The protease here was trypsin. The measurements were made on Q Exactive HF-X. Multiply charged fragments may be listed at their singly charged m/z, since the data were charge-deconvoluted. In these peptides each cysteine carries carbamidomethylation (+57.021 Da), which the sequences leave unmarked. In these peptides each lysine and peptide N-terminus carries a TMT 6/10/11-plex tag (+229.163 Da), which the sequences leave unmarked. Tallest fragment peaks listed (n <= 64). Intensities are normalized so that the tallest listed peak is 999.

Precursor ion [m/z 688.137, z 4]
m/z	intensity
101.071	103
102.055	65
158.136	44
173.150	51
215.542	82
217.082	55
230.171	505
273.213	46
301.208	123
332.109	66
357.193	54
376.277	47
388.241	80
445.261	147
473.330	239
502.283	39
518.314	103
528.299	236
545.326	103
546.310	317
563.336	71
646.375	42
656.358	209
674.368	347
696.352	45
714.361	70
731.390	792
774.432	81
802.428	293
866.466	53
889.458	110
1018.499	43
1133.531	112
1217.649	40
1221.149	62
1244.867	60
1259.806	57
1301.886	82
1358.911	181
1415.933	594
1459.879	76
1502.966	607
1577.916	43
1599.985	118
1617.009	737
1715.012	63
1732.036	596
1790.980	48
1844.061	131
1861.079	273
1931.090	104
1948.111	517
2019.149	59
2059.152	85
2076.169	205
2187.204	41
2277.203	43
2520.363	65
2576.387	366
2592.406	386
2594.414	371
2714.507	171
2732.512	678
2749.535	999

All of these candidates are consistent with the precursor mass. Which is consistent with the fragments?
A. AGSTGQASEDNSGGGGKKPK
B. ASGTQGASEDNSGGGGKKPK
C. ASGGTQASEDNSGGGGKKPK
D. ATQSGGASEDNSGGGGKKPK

Option B, ASGTQGASEDNSGGGGKKPK.

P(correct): 0.99
Identified fragments:
immonium Q: 101.071
immonium E: 102.055
internal-SE: 217.082
cleaved tag: 230.171
a1: 273.213
b1: 301.208
internal-SED: 332.109
y1: 376.277
b2: 388.241
b3: 445.261
y2: 473.330
a4: 518.314
b4-H2O: 528.299
b4: 546.310
a5: 646.375
b5-H2O: 656.358
b5: 674.368
b6-NH3: 714.361
b6: 731.390
a7: 774.432
b7: 802.428
b8: 889.458
b9: 1018.499
b10: 1133.531
y5: 1244.867
y6: 1301.886
y7: 1358.911
y8: 1415.933
y9: 1502.966
y10-NH3: 1599.985
y10: 1617.009
y11-NH3: 1715.012
y11: 1732.036
y12-NH3: 1844.061
y12: 1861.079
y13-NH3: 1931.090
y13: 1948.111
y14: 2019.149
y15-NH3: 2059.152
y15: 2076.169
y16-NH3: 2187.204
b18: 2277.203
prec: 2749.535